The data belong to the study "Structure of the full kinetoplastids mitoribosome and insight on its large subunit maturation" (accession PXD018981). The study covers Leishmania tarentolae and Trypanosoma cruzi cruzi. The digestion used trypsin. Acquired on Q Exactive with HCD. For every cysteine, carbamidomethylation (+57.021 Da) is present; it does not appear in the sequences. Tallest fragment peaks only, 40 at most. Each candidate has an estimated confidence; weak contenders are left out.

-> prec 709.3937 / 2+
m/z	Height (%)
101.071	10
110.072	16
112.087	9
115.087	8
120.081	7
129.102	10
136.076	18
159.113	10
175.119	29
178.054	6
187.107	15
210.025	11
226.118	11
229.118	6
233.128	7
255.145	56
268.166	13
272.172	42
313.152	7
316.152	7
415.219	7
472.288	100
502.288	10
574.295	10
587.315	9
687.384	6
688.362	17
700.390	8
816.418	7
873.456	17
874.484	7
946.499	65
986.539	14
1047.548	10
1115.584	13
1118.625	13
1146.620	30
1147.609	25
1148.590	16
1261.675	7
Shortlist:
  VSVELFRDTVPR | very strong
Formula: C63H104N18O19
Precursor error: +0.2 ppm
Source protein: Peptidyl-prolyl cis-trans isomerase (LtaPh_2214200, A0A640KGD5)
Position in protein: 43-54
Species: Leishmania tarentolae
Matched peaks:
- 175.119: y1
- 272.172: y2
- 472.288: y4
- 587.315: y5
- 502.288: y8^2
- 187.107: b2
- 415.219: b4
- 946.499: b8
- 1047.548: b9
- 1146.620: b10
- 255.145: y2-NH3
- 873.456: y7-NH3
- 986.539: y8-NH3
- 1115.584: y9-NH3
- 268.166: b3-H2O
- 159.113: a2
- 1118.625: a10
- 700.390: parent-H2O^2
- 229.118: int VE
- 316.152: int SVE
- 112.087: immonium R-NH3
- 120.081: immonium F